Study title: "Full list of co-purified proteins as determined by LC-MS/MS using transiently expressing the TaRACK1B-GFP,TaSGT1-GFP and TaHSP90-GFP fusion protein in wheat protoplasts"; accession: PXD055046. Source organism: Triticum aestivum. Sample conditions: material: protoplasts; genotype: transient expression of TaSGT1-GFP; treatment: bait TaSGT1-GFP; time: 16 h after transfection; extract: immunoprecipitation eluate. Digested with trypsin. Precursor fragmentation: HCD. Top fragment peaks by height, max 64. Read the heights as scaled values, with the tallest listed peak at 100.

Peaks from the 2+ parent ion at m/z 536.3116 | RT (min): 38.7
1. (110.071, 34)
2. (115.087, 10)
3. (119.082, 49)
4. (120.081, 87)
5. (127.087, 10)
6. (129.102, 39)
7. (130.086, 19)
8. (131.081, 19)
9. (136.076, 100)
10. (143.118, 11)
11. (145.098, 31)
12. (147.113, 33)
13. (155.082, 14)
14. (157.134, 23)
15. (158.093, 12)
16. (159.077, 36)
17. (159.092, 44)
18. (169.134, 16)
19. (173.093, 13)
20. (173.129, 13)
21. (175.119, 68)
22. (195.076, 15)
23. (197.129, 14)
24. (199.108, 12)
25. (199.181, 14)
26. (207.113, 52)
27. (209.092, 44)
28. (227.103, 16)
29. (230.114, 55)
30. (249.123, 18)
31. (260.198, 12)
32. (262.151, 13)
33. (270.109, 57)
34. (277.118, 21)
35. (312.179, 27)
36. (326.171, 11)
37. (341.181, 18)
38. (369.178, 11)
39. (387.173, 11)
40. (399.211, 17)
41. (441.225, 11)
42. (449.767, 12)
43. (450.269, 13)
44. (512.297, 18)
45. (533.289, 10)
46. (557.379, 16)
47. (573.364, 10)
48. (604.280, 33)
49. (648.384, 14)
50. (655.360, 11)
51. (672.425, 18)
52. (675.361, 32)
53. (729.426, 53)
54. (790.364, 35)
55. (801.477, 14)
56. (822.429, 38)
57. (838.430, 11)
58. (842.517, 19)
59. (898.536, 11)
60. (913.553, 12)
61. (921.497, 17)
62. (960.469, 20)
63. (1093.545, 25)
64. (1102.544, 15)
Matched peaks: 175.119 y1; 557.379 y5; 729.426 y7; 842.517 y8; 913.553 y9; 159.077 b2; 230.114 b3; 158.093 y1-NH3; 131.081 a2
Rank 1: SAALGDVVLAR (confidence 99%)
PTMs: none
Chemical formula: C46H82N14O15
Error: +0.2 ppm
Explained intensity: 18%
Backbone bonds with an ion: 5 of 10
Measured neutral mass: 1070.609 Da
Residues whose order the peaks leave open: S1-A2, G5-D6, V7-A10